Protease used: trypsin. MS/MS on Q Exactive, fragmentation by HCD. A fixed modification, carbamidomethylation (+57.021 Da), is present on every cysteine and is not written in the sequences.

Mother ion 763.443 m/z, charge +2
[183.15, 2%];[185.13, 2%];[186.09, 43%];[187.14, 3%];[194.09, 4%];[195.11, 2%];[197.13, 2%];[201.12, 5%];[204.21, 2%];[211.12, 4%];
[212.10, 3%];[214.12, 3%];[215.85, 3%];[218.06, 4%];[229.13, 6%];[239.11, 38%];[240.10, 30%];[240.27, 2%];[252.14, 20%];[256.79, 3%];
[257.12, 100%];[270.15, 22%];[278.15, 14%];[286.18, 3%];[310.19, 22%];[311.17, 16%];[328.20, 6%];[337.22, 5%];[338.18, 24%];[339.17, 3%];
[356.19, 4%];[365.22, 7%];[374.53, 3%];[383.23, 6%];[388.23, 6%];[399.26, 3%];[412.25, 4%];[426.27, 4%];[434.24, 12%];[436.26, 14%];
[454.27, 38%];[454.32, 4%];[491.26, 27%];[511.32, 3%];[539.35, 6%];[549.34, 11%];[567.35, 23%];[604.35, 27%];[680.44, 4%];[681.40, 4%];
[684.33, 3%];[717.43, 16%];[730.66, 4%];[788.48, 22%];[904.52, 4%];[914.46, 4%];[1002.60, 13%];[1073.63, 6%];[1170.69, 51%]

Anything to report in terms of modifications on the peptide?
No, nothing to report.

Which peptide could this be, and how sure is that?
QGAVPATIAIIGGVMK (prob. 99%)

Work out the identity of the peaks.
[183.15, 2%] [?];[185.13, 2%] [int IA];[186.09, 43%] [b2+];[187.14, 3%] [?];[194.09, 4%] [?];[195.11, 2%] [?];[197.13, 2%] [int VP];[201.12, 5%] [?];[204.21, 2%] [?];[211.12, 4%] [?];
[212.10, 3%] [?];[214.12, 3%] [int GGV];[215.85, 3%] [?];[218.06, 4%] [?];[229.13, 6%] [a3+];[239.11, 38%] [b3-H2O+];[240.10, 30%] [b3-NH3+];[240.27, 2%] [?];[252.14, 20%] [int PAT-H2O];[256.79, 3%] [?];
[257.12, 100%] [b3+];[270.15, 22%] [int PAT];[278.15, 14%] [y2+];[286.18, 3%] [int ATI];[310.19, 22%] [?];[311.17, 16%] [?];[328.20, 6%] [a4+];[337.22, 5%] [?];[338.18, 24%] [b4-H2O+];[339.17, 3%] [b4-NH3+];
[356.19, 4%] [b4+];[365.22, 7%] [?];[374.53, 3%] [?];[383.23, 6%] [int PATI];[388.23, 6%] [?];[399.26, 3%] [int TIAI];[412.25, 4%] [?];[426.27, 4%] [?];[434.24, 12%] [y4+];[436.26, 14%] [?];
[454.27, 38%] [int PATIA];[454.32, 4%] [?];[491.26, 27%] [y5+];[511.32, 3%] [?];[539.35, 6%] [?];[549.34, 11%] [?];[567.35, 23%] [int PATIAI];[604.35, 27%] [y6+];[680.44, 4%] [?];[681.40, 4%] [?];
[684.33, 3%] [?];[717.43, 16%] [y7+];[730.66, 4%] [?];[788.48, 22%] [y8+];[904.52, 4%] [b10-H2O+];[914.46, 4%] [?];[1002.60, 13%] [y10+];[1073.63, 6%] [y11+];[1170.69, 51%] [y12+]

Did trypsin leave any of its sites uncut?
Zero.

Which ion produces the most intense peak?
m/z 257.12 is assigned as b3+, that is, the first 3 residues (QGA), charge 1+.